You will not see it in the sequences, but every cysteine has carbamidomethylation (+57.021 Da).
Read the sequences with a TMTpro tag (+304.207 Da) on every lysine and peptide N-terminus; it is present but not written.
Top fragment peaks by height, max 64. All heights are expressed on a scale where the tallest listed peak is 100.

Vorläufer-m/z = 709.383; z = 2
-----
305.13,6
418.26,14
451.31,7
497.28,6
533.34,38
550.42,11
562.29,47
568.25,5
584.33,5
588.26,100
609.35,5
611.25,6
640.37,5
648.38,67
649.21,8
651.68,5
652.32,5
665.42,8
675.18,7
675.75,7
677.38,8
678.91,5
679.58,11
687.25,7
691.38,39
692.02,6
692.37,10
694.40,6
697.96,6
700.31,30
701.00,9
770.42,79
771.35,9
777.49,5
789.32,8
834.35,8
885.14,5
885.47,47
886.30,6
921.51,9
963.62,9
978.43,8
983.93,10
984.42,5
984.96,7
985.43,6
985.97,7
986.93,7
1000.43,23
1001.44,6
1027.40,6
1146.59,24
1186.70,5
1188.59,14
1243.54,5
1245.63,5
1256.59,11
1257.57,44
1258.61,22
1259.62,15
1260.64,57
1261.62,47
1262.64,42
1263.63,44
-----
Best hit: LDDSVSGPAPR [99%]
Mods: only the fixed ones; Formula: C54[13C]7H101N15[15N]2O21; Calculated monoisotopic mass: 1416.7533 Da; Intensity explained: 36%; Bonds covered: 8 of 10; Protein match: D-alanyl-D-alanine carboxypeptidase (KY5_4447, A0A291QDD7); Neutral mass: 1416.751 Da
Interpreted peaks:
418.26  b1
497.28  y5
533.34  b2
584.33  y6
648.38  b3
649.21  b3 13C
665.42  y7-H2O
700.31  precursor-H2O(2+)
770.42  y8
771.35  y8 13C
834.35  b5
885.47  y9
886.30  y9 13C
921.51  b6
978.43  b7
1000.43  y10
1001.44  y10 13C
1146.59  b9
1243.54  b10

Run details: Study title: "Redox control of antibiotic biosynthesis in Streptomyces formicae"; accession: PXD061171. The sample analysed here came from Streptomyces formicae. Experimental condition: material: whole-cell biomass; medium: SFM agar; time: 5 days growth. Proteins were subjected to digestion with trypsin. Mass spectrometer: Orbitrap Eclipse. Fragmentation method: CID. Fragment m/z values are accurate only to about 0.5.